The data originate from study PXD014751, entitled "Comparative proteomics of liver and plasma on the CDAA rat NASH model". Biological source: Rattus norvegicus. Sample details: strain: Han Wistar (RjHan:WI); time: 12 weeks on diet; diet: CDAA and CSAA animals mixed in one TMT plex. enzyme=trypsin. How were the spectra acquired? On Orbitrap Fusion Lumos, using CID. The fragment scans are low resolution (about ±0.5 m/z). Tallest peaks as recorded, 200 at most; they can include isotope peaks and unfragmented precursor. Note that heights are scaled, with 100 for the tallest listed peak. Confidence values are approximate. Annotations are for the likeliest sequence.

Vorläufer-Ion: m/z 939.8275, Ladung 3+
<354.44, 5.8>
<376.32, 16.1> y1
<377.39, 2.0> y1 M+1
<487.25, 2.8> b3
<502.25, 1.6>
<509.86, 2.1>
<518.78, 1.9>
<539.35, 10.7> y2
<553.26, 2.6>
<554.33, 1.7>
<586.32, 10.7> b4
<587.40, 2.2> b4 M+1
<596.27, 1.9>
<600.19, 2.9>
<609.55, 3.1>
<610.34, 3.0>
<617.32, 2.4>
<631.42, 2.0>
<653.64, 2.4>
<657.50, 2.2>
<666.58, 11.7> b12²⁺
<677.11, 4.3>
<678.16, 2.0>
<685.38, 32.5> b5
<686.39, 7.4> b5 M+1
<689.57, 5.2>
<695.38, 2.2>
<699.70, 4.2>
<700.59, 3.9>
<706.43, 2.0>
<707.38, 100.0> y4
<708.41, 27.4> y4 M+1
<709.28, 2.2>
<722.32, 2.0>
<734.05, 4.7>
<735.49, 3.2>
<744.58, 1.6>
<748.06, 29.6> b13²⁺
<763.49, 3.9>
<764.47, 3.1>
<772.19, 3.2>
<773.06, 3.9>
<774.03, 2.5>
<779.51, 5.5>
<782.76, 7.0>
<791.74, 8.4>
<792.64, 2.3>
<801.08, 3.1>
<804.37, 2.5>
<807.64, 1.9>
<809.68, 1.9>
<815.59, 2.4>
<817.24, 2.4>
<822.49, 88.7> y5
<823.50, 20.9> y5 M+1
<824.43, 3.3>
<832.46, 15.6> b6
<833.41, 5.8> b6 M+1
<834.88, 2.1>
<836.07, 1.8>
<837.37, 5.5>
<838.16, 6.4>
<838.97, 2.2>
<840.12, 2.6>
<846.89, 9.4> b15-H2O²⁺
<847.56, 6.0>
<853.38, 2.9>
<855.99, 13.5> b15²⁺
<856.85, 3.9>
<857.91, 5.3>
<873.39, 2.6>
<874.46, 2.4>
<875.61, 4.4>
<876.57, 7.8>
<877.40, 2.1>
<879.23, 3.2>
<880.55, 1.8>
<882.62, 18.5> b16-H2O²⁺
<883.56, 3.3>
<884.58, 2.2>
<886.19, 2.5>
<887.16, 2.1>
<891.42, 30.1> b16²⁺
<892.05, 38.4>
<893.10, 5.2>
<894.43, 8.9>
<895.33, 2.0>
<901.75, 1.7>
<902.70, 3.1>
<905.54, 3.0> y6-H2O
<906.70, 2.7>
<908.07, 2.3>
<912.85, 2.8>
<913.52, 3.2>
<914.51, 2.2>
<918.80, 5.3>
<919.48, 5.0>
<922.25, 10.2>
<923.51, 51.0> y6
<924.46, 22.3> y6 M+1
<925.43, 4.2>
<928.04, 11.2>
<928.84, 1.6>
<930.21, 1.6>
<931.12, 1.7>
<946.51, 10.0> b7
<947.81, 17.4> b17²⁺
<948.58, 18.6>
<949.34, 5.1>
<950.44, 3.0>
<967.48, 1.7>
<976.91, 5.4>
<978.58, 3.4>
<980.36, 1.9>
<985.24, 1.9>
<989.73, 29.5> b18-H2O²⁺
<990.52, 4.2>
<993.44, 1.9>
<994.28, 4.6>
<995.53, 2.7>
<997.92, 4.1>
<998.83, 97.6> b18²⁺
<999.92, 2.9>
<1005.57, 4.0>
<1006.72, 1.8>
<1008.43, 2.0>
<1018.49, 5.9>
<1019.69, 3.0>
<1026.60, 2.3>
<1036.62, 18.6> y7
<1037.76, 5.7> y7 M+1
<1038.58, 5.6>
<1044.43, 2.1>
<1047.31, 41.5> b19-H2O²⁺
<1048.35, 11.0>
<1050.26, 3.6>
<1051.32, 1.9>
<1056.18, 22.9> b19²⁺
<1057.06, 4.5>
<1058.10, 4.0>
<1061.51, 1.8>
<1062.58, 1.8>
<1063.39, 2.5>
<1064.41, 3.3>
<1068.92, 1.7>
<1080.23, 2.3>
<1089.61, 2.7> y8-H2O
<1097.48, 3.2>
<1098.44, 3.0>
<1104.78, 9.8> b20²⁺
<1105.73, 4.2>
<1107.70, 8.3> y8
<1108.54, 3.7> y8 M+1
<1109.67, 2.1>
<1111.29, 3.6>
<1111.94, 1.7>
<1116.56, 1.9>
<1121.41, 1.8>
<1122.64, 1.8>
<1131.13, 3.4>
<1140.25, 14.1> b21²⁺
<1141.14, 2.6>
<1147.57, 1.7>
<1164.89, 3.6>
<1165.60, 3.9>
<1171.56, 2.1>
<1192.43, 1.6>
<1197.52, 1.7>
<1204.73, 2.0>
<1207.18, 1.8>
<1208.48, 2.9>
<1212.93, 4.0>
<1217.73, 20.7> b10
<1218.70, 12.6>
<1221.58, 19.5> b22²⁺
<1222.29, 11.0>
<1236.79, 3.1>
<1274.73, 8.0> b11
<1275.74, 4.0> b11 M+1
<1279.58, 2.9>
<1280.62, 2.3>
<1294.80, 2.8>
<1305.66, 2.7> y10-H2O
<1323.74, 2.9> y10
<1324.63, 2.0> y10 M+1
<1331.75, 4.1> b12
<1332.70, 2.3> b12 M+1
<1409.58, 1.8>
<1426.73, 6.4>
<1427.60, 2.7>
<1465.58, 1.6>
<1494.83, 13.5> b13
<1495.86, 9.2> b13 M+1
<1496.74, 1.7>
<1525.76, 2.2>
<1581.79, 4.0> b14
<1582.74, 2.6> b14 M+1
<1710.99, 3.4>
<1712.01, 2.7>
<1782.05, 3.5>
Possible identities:
1. (+229.16)-AGEVVFNTGLGGYSEALTDPAYK(+229.16) - firm, 99%
Calculated monoisotopic mass: 2816.4638 Da; Matched intensity: 62%; Bonds covered: 18 of 22; From protein: Carbamoyl-phosphate synthase [ammonia], mitochondrial (Cps1, P07756); Residues: 68-90; Taxon: Rattus norvegicus; Precursor neutral mass: 2816.461 Da